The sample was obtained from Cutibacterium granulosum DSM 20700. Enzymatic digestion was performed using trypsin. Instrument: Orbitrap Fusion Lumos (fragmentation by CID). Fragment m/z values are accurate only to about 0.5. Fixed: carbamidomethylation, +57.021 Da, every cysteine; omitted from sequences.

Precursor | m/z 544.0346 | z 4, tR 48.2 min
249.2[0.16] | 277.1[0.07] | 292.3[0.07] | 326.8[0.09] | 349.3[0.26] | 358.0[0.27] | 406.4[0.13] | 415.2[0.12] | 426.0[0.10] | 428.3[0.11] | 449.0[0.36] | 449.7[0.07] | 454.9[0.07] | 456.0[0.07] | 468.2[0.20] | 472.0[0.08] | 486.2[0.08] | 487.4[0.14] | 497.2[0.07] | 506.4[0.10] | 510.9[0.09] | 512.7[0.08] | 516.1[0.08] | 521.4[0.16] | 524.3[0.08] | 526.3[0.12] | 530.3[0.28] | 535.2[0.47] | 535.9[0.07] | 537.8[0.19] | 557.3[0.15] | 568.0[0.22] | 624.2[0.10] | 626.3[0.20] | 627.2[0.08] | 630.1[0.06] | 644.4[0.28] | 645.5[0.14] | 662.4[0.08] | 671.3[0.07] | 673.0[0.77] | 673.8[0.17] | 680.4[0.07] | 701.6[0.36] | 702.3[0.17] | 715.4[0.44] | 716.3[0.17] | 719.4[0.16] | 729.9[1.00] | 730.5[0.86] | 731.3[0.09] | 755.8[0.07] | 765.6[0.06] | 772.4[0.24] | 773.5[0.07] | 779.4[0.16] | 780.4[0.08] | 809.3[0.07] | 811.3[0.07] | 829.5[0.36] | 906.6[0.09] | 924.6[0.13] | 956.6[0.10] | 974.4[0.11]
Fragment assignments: 506.4 [y4], 524.3 [y8^2], 568.0 [y9^2], 673.0 [y11^2], 449.0 [y11^3], 701.6 [y12^2], 468.2 [y12^3], 729.9 [y13^2], 765.6 [y14^2], 510.9 [y14^3], 428.3 [b4], 557.3 [b5], 644.4 [b6], 715.4 [b7], 772.4 [b8], 829.5 [b9], 415.2 [b9^2], 626.3 [b6-H2O], 454.9 [b10-H2O^2], 627.2 [b6-H2O M+1], 645.5 [b6 M+1], 716.3 [b7 M+1], 773.5 [b8 M+1]
Candidate: AKIDESAGGPISEWILGHHR [99%]
Mods: none; Chemical formula: C96H149N29O29; Monoisotopic mass: 2172.1076 Da; Precursor error: +0.8 ppm; Matched intensity: 50%; Bonds covered: 9 of 19; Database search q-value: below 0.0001; Neutral mass: 2172.109 Da; Stretches of unproven order: A1-D4, P10-I11, E13-L16, G17-R20